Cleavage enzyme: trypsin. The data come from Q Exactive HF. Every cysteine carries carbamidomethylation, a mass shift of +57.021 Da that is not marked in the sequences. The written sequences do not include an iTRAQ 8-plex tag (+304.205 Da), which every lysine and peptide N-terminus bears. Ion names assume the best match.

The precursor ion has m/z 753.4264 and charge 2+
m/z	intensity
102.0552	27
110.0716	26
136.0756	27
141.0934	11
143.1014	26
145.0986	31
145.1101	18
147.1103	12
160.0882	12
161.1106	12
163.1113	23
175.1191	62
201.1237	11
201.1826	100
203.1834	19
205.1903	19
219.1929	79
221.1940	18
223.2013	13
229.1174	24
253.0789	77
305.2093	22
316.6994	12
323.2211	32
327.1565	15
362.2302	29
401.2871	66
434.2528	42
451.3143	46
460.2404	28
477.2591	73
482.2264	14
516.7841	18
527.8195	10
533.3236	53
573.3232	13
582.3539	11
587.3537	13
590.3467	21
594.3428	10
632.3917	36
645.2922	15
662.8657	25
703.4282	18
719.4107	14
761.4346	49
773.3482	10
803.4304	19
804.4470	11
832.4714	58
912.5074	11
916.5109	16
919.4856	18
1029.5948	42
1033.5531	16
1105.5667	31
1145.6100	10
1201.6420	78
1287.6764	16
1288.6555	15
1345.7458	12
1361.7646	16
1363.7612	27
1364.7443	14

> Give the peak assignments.
b(2) 477.2591
y(3) 401.2871
y(1) 175.1191
y(9) 1029.5948
b(8) 1105.5667
b(1) 362.2302
imm E 102.0552
b(3) 590.3467
y(7) 803.4304
b(4) 703.4282
y(8) 916.5109
y(5) 587.3537

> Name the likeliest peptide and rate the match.
GDLLSEADLIR [high]

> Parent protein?
Putative hydroxyphenylpyruvate reductase-like isoform X1 (C7M84_022797, A0A3R7MRF9), residues 250 to 260.